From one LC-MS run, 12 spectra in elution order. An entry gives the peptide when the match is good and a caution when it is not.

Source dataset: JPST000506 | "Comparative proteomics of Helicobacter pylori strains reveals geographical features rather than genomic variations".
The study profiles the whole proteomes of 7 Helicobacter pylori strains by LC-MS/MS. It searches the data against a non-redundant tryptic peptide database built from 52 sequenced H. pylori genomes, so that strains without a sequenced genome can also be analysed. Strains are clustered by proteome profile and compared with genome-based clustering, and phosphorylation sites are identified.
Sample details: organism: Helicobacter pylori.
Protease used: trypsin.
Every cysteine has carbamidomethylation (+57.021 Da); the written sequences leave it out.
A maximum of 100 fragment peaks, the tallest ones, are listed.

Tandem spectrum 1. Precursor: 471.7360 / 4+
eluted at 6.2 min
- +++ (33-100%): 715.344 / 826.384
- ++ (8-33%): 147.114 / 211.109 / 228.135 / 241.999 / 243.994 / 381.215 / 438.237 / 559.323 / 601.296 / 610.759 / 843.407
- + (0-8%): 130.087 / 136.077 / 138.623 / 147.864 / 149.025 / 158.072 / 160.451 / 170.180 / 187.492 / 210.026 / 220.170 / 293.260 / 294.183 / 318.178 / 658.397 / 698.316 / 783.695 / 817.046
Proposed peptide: unassigned

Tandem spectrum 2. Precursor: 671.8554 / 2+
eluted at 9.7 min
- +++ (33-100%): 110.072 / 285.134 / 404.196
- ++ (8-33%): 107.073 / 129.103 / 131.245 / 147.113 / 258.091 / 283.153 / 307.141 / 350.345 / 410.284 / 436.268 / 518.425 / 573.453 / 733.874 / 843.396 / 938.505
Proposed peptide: unassigned

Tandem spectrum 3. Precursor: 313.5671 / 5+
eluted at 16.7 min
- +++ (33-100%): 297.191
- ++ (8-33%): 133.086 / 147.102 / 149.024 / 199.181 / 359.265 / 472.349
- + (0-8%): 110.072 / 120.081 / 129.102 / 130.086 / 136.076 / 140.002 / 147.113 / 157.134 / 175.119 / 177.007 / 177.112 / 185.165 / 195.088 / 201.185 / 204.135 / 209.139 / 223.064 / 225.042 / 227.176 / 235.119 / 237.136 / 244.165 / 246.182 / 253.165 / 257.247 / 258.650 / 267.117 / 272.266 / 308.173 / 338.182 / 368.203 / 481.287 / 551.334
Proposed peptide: KPQDRAQASFCKK
Certainty: 30%
Other possibilities: something else - 70%
Peaks accounted for: {"120.081": "imm. F", "129.102": "y1-H2O", "130.086": "y1-NH3", "147.113": "y1", "235.119": "b4++"}

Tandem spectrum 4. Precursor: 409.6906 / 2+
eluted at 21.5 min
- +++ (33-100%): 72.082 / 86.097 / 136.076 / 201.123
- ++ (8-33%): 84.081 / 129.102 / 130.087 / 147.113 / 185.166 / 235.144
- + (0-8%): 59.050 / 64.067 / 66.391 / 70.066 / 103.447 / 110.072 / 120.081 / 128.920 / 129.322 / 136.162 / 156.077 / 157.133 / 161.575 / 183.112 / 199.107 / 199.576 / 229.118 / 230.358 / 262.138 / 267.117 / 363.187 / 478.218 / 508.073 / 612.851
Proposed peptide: none found

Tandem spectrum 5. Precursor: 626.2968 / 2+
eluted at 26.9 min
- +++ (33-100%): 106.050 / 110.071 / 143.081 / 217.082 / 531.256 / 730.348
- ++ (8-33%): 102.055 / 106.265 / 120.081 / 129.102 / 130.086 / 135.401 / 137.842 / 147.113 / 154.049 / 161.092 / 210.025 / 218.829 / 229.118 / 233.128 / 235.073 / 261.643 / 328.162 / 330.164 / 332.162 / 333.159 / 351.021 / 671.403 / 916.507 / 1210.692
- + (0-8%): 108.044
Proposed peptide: none found

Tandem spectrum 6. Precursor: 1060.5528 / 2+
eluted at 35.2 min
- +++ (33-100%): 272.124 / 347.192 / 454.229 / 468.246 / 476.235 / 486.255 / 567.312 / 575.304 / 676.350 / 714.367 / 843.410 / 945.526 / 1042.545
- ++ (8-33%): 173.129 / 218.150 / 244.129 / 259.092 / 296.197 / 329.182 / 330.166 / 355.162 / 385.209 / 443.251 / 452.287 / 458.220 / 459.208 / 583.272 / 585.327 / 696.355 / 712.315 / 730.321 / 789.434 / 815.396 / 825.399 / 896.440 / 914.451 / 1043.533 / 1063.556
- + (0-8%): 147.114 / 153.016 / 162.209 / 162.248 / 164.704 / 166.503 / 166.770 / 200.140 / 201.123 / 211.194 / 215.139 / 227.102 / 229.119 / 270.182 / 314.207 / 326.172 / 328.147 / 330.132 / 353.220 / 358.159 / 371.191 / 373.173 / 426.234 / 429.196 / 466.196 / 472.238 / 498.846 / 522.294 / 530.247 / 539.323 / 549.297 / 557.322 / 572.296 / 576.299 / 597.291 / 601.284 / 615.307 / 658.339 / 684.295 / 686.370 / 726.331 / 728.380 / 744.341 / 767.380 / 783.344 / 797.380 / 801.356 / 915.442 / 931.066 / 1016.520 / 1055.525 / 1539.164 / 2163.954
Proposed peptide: unknown

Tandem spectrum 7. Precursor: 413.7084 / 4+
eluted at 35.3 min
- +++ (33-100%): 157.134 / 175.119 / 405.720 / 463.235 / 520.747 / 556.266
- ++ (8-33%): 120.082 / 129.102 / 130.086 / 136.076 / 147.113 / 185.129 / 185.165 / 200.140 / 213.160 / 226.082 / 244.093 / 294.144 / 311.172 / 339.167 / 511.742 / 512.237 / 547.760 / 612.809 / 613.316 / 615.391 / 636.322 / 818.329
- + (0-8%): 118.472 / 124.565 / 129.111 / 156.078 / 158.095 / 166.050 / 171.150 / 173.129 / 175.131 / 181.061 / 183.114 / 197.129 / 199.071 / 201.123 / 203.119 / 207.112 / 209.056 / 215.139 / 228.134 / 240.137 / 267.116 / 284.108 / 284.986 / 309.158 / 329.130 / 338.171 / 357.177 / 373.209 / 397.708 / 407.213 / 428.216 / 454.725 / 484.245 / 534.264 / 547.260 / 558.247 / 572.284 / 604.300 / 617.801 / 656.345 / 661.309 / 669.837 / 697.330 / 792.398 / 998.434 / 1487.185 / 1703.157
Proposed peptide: AIENLADDHNIRDR
Certainty: 98%
Cleavages seen: 8 of 13; From protein: Transcription termination/antitermination protein NusG (nusG, A0A3N5D6Q7)
Peaks accounted for: {"157.134": "a2", "158.095": "y1-NH3", "175.119": "y1", "185.129": "b2", "200.140": "internal NL-CO", "226.082": "internal EN-H2O", "228.134": "internal NL", "244.093": "internal EN", "309.158": "y7+++", "339.167": "internal IEN-H2O", "357.177": "internal IEN", "405.720": "y6++", "428.216": "b4", "454.725": "y7-NH3++", "463.235": "y7++", "511.742": "y8-H2O++", "512.237": "y8-NH3++", "520.747": "y8++", "556.266": "y9++", "604.300": "y10-NH3++", "612.809": "y10++", "613.316": "y10++ isotope", "656.345": "y5-NH3", "669.837": "y11++"}

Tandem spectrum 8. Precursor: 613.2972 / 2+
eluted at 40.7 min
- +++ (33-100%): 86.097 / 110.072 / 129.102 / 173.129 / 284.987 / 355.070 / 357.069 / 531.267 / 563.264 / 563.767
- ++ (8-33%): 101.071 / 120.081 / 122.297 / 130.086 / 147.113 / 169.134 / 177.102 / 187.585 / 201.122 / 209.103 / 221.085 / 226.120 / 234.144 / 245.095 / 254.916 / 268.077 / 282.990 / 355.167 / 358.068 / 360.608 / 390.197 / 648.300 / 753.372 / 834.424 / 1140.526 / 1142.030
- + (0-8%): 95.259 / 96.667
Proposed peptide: none found

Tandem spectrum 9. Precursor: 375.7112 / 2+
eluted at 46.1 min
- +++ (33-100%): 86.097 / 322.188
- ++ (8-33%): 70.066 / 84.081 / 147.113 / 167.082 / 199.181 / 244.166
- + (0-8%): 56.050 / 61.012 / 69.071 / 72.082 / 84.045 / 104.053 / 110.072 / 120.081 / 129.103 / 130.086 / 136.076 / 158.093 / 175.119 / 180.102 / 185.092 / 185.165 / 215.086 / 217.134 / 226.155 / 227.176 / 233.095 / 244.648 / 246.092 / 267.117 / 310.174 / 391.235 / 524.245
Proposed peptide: not identified

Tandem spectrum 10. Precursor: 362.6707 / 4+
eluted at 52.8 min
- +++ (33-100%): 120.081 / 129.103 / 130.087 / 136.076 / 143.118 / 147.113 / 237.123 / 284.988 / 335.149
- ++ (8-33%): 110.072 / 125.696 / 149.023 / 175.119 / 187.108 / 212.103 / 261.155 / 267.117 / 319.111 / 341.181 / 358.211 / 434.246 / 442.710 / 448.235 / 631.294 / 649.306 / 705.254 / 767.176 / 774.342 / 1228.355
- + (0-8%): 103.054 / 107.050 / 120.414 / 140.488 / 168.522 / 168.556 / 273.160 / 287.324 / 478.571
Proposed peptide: unknown

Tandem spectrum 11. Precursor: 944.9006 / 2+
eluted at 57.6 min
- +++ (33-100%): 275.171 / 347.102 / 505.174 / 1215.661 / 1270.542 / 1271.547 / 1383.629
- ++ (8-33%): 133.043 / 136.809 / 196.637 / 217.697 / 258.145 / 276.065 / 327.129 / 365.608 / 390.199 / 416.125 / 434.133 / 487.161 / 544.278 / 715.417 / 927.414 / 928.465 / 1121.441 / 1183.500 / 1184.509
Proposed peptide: CDASAISSANM[Oxidation]TM[Oxidation]QNQK
Certainty: 90%
Cleavages seen: 7 of 16
Peaks accounted for: {"133.043": "a1", "258.145": "y2-NH3", "275.171": "y2", "276.065": "b2", "347.102": "b3", "416.125": "b4-H2O", "434.133": "b4", "487.161": "b5-H2O", "505.174": "b5", "1184.509": "y10", "1271.547": "y11"}

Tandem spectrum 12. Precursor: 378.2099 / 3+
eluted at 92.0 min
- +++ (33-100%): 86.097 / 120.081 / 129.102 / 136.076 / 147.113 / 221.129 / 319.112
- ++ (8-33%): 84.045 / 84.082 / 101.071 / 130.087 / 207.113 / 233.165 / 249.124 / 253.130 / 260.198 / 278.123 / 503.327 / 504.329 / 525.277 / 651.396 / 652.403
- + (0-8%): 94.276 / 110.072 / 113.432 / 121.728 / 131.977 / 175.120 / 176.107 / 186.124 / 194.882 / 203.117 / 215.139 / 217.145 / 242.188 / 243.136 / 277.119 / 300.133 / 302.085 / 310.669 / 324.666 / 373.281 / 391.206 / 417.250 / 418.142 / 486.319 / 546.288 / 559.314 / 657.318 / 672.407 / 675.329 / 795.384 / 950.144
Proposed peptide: unidentified